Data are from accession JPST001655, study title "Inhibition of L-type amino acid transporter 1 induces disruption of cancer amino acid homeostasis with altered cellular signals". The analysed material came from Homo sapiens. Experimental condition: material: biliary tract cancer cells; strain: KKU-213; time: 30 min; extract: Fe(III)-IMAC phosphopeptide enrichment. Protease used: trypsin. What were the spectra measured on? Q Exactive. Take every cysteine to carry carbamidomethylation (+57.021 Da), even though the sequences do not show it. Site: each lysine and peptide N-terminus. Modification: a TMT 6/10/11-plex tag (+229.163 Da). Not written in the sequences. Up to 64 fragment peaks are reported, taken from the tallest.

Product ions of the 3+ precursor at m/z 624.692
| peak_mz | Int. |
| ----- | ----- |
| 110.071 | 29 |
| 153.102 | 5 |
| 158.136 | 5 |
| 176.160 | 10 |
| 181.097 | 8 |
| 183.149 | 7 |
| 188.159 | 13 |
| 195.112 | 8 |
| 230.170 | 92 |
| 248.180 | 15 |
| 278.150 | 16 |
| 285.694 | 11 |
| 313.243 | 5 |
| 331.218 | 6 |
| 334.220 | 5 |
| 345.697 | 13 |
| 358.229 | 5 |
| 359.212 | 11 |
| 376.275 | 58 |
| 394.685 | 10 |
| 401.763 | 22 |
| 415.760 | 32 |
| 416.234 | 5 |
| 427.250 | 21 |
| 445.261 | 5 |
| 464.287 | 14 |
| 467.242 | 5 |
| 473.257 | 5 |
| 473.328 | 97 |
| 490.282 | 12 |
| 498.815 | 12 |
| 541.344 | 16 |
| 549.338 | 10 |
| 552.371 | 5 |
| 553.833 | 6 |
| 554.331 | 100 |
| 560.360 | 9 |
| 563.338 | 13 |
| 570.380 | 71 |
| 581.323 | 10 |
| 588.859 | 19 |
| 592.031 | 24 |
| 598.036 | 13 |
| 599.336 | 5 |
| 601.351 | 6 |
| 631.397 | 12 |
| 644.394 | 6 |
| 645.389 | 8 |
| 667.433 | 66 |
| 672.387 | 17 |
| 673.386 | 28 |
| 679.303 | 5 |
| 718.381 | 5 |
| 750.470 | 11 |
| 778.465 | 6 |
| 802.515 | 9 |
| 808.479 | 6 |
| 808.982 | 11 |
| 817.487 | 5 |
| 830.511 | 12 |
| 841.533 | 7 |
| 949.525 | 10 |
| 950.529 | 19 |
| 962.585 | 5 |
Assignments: y1 +K at 376.28, y2 +P at 473.33, y3 +P at 570.38, y3²⁺ at 285.69, y4 +P at 667.43, y4²⁺ at 334.22, b1 +E at 359.21, b2 +G at 416.23, b3 +G at 473.26, b4 +K at 830.51, b4²⁺ at 415.76, b5²⁺ +P at 464.29, y3-H2O at 552.37, y5-H3PO4 at 750.47, b7-H3PO4²⁺ at 554.33, a1 at 331.22, a3 at 445.26, a4 at 802.52, precursor-H3PO4³⁺ at 592.03, int. PP at 195.11, whole tag at 230.17
Top candidate: EGGKPPT(+79.97)PPPK
Probability correct: 99%
Lower-ranked matches: none in contention
Formula: C74[13C]12H142N16[15N]3O24P
Calculated monoisotopic mass: 1871.0526 Da
Explained intensity: 58%
Protein: Pleckstrin homology domain-containing family O member 2 (PLEKHO2, Q8TD55)
Neutral mass: 1871.054 Da
Stretches of unproven order: P6-T7